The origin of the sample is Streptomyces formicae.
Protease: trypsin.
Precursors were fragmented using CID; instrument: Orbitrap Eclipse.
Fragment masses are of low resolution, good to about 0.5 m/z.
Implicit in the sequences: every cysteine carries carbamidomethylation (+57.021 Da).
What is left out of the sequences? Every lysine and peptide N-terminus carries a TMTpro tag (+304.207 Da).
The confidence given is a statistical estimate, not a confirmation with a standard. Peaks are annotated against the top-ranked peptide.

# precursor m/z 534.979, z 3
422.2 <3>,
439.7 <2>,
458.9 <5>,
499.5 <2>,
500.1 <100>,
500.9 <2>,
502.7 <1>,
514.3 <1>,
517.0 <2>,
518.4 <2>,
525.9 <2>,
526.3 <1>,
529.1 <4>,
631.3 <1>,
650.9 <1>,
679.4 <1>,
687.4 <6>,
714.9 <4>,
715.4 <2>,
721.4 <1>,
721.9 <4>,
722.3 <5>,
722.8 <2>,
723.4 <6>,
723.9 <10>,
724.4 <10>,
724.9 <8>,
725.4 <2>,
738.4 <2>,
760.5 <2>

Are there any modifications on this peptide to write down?
None.

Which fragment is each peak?
687.4 [y7], 422.2 [y8^2], 518.4 [b2], 458.9 [b5^2], 714.9 [b11^2]

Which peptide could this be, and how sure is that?
VNLERPTSVGAR (confidence 0.99)

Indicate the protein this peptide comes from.
Riboflavin synthase (KY5_1193c, A0A291Q3A3), residues 81 to 92.

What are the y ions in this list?
y7 and y8.

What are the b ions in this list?
b2, b5 and b11.